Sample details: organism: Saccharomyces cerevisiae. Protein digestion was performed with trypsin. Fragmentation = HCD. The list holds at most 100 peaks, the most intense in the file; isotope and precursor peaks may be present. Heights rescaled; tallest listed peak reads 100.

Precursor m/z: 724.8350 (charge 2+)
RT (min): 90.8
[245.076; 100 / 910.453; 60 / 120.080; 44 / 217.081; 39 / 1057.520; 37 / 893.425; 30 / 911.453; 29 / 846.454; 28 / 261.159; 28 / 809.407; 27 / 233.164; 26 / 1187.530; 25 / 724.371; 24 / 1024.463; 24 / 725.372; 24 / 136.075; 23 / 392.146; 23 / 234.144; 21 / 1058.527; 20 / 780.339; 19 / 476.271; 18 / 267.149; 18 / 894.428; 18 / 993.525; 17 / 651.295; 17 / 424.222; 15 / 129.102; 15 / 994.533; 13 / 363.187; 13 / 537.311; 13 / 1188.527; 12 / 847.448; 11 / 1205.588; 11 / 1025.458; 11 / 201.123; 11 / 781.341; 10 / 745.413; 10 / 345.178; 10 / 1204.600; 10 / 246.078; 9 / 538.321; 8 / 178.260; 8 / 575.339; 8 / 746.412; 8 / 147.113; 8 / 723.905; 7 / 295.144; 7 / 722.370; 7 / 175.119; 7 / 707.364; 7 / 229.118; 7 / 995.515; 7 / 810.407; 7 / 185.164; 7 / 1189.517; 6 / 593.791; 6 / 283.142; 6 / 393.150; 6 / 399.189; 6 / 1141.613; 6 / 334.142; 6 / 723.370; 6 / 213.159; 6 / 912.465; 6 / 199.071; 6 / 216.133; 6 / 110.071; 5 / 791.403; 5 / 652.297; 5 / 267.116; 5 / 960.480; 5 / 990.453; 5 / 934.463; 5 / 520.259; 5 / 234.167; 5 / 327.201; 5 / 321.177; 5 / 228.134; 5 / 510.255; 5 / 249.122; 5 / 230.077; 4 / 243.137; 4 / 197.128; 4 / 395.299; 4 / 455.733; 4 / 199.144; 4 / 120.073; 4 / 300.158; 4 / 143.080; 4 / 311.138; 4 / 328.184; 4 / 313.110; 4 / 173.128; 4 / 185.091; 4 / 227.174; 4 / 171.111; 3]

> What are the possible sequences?
DEFFTSM[Oxidation]VLESK
Confidence: very high, 99%

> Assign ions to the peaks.
- 147.113: y(1)
- 234.144: y(2)
- 363.187: y(3)
- 476.271: y(4)
- 575.339: y(5)
- 722.370: y(6)
- 809.407: y(7)
- 910.453: y(8)
- 455.733: y(8)^2+
- 1057.520: y(9)
- 1204.600: y(10)
- 245.076: b(2)
- 392.146: b(3)
- 129.102: y(1)-H2O
- 216.133: y(2)-H2O
- 345.178: y(3)-H2O
- 745.413: y(7)-CH4SO
- 791.403: y(7)-H2O
- 846.454: y(8)-CH4SO
- 893.425: y(8)-NH3
- 993.525: y(9)-CH4SO
- 520.259: y(9)-H2O^2+
- 593.791: y(10)-H2O^2+
- 217.081: a(2)
- 185.164: int. VL-CO
- 213.159: int. VL
- 249.122: int. FT
- 267.149: int. FF-CO
- 295.144: int. FF
- 334.142: int. SM[Oxidation]V
- 120.080: F immonium
- 246.078: b(2) 13C
- 393.150: b(3) 13C
- 723.370: y(6) 13C
- 746.412: y(7)-CH4SO 13C
- 810.407: y(7) 13C
- 894.428: y(8)-NH3 13C
- 911.453: y(8) 13C
- 994.533: y(9)-CH4SO 13C
- 1058.527: y(9) 13C
Likely interfering peptide: LFYMLESNESSK/2 at m/z 724.34, with b(2) 261.159, y(3) 321.177, b(3) 424.222, y(6) 651.295, y(7) 780.339, y(9) 1024.463, y(10) 1187.530